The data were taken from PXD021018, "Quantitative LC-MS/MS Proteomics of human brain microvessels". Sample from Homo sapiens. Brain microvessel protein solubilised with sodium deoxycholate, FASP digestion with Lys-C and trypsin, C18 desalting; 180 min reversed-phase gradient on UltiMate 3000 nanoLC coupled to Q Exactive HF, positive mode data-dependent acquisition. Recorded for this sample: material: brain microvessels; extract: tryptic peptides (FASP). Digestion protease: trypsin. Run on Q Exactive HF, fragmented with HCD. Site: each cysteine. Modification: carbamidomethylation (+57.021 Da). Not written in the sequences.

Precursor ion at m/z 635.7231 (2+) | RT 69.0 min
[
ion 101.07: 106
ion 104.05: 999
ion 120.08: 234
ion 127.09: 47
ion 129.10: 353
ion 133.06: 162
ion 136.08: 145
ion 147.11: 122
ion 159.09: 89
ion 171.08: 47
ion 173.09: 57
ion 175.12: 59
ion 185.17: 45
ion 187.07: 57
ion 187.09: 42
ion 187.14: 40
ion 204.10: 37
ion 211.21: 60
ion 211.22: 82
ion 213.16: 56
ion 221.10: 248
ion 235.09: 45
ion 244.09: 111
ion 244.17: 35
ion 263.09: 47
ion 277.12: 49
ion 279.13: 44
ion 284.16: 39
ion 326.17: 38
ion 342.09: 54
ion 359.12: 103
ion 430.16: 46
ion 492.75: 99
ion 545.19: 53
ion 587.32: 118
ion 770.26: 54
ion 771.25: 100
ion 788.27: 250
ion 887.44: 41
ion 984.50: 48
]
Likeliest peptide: QDDADQDMMMA
Confidence: 99%
Other candidates: -
Molecular formula: C47H75N13O22S3
Share of listed intensity explained: 51%
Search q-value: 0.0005
Source protein: Laminin subunit gamma-1 (LAMC1, P11047)
Location: 1479-1489
Observed mass: 1269.432 Da
Peptide ends: one end was not made by the enzyme
Residues the ladder does not order: Q1-D2, Q6-D7, M10-A11
Matched peaks: 221.10 is y2 +MA | 244.09 is b2 +QD | 359.12 is b3 +D | 430.16 is b4 +A | 545.19 is b5 +D | 788.27 is b7 +QD | 342.09 is b3-NH3 | 770.26 is b7-H2O | 771.25 is b7-NH3 | 101.07 is a1 | 187.07 is int(DA) | 235.09 is int(MM-CO) | 263.09 is int(MM) | 104.05 is imm M